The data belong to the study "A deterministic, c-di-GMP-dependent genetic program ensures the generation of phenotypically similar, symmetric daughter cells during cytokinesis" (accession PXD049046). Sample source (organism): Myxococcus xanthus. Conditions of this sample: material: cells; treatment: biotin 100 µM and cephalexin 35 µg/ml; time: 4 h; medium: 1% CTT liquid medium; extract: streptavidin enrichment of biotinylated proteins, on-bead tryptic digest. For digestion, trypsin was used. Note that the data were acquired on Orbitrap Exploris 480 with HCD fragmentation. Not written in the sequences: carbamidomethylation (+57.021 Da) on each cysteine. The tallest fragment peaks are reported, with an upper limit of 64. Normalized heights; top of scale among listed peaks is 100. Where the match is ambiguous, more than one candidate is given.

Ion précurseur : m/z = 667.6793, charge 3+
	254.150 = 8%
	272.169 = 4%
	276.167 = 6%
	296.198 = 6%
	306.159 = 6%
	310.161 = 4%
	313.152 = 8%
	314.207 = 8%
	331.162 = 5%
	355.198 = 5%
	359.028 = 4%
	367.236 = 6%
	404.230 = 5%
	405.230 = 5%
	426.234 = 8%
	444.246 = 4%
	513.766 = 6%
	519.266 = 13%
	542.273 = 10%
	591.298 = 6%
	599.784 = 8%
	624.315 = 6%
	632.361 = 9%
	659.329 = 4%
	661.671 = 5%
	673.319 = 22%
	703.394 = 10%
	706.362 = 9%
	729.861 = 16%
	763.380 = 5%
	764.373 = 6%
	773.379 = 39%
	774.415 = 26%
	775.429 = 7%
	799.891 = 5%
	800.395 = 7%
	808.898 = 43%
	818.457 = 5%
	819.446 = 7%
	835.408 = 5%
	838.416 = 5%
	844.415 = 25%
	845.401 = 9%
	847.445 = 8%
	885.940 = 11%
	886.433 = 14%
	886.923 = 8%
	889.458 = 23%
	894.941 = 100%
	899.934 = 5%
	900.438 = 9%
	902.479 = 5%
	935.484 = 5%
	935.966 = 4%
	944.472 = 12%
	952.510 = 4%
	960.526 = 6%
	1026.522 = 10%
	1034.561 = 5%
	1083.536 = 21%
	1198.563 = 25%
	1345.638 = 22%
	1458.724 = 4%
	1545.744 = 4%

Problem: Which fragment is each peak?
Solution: y2 +MR = 306.159 | y3 +V = 405.230 | y4 +N = 519.266 | y5 +I = 632.361 | y6 +A = 703.394 | y8 +DA = 889.458 | y9 +H = 1026.522 | y9^2+ = 513.766 | y10 +G = 1083.536 | y10^2+ = 542.273 | y11 +D = 1198.563 | y11^2+ = 599.784 | y12 +F = 1345.638 | y12^2+ = 673.319 | y13 +L = 1458.724 | y13^2+ = 729.861 | y14 +S = 1545.744 | y14^2+ = 773.379 | y15^2+ +A = 808.898 | y16^2+ +A = 844.415 | y17^2+ +T = 894.941 | y18^2+ +V = 944.472 | b3 +IVT = 314.207 | y14-H2O^2+ = 764.373 | y15-H2O^2+ = 799.891 | y15-NH3^2+ = 800.395 | y16-H2O^2+ = 835.408 | y17-H2O^2+ = 885.940 | y17-NH3^2+ = 886.433 | y18-NH3^2+ = 935.966 | b3-H2O = 296.198 | b4-H2O = 367.236 | prec-H2O^3+ = 661.671 | internal TAAS = 331.162

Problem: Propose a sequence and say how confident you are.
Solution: IVTAASLFDGHDAAINVMR
Confidence: 99%

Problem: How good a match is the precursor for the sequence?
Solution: The mass error is +0.6 ppm, as the calculated m/z is 667.6789.